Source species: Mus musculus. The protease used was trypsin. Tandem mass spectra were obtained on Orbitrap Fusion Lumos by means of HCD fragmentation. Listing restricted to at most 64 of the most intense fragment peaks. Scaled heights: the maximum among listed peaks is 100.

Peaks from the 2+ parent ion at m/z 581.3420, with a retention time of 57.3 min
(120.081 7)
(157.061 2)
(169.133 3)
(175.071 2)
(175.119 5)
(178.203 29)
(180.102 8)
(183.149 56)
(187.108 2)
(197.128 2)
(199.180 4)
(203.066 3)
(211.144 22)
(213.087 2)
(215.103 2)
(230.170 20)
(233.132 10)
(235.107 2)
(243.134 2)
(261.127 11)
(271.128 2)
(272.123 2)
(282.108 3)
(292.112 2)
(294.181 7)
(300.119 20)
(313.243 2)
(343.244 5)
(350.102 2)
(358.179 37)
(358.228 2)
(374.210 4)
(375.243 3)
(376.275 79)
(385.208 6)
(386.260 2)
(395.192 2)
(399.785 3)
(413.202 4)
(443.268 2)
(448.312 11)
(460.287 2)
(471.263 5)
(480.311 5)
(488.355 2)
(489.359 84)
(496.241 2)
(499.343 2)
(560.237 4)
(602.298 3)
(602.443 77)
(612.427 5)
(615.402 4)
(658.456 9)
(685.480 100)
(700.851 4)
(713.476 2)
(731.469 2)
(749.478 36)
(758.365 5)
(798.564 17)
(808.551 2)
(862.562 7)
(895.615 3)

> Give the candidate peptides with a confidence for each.
SDPIM[Oxidation]LLK[TMT6plex]
Reliability: near certain, 99%

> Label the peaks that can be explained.
175.071 -> a2; 183.149 -> internal PI-CO; 203.066 -> b2; 211.144 -> internal PI; 213.087 -> internal DP; 230.170 -> intact tag; 233.132 -> internal IM[Oxidation]-CO; 261.127 -> internal IM[Oxidation]; 272.123 -> a3; 282.108 -> b3-H2O; 300.119 -> b3; 343.244 -> y4-CH4SO++; 358.179 -> internal PIM[Oxidation]; 374.210 -> internal IM[Oxidation]L; 375.243 -> y4++; 376.275 -> y1; 385.208 -> a4; 395.192 -> b4-H2O; 413.202 -> b4; 448.312 -> y6-CH4SO++; 471.263 -> internal PIM[Oxidation]L; 480.311 -> y6++; 489.359 -> y2; 496.241 -> b5-CH4SO; 560.237 -> b5; 602.443 -> y3; 685.480 -> y4-CH4SO; 731.469 -> y4-H2O; 749.478 -> y4; 798.564 -> y5-CH4SO; 862.562 -> y5; 895.615 -> y6-CH4SO

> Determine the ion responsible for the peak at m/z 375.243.
The ion observed at m/z 375.243 is y4++. It represents the last 4 residues (MLLK), charge 2+.